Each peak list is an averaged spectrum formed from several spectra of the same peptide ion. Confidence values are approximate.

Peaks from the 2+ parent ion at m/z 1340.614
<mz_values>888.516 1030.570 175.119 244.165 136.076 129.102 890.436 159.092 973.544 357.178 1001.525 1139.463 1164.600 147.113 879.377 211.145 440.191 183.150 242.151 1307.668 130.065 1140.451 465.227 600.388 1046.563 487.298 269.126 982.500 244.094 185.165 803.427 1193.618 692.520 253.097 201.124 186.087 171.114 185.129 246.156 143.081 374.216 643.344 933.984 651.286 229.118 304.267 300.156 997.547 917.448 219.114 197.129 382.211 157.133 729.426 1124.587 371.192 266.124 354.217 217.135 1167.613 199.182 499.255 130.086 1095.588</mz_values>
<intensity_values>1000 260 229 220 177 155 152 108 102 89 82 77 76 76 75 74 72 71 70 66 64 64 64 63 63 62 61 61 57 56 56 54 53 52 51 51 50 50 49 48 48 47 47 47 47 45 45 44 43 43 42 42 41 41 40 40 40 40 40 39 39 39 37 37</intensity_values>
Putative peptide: HQQAADNNM[Oxidation]EFANYGPFELLQAR
Confidence: firm
Other contenders: none found
PTMs: oxidation on M9 | Intensity explained: 26% | Bond coverage: 14 of 22 | Source protein: Exu regulon transcriptional regulator (exuR, P0ACL2) | Residues: 79-101 | Species: Escherichia coli
Explained peaks:
| m/z | ion |
|---|---|
| 136.076 | imm. Y |
| 175.119 | y1 |
| 246.156 | y2 |
| 266.124 | b2 |
| 374.216 | y3 |
| 465.227 | b4 |
| 487.298 | y4 |
| 600.388 | y5 |
| 651.286 | b6 |
| 729.426 | y6 |
| 879.377 | b8 |
| 973.544 | y8 |
| 1030.570 | y9 |
| 1193.618 | y10 |
| 1307.668 | y11 |

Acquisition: Sample source (organism): Escherichia coli. Fragmentation method: HCD.